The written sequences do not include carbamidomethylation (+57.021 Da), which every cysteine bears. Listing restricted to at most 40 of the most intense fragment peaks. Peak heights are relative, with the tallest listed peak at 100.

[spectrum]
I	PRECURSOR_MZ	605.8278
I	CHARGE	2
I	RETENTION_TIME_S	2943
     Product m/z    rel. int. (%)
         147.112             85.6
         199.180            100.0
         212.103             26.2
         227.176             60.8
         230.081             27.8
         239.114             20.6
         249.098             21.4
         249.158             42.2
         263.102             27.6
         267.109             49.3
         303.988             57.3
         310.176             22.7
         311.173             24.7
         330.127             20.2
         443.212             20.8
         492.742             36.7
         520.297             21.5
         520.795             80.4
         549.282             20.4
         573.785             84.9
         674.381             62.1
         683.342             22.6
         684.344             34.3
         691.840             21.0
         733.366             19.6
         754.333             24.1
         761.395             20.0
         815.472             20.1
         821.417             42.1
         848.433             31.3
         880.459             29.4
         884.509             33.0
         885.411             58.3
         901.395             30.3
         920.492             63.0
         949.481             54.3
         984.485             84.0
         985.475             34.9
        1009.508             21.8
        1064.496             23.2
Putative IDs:
#1 ILYM(+15.99)SNNLVK (prob. 99%)
Modifications: oxidation on M4
Elemental formula: C54H91N13O16S
Calculated mass: 1209.6427 Da
Mass error: -1.4 ppm
Explained intensity: 31%
Bond coverage: 5 of 9
Order taken from the database: S5-V9
Ion assignments: 147.112 (y1 +K); 674.381 (y6); 821.417 (y7 +M(+15.99)); 984.485 (y8 +Y); 492.742 (y8++); 549.282 (y9++ +L); 227.176 (b2 +IL); 199.180 (a2)

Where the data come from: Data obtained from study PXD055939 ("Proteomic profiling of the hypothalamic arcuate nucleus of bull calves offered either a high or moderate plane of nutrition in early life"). The sample originates from Bos taurus. Sample details: material: hypothalamic arcuate nucleus. Digestion: trypsin. Data were collected with HCD fragmentation on Q Exactive HF.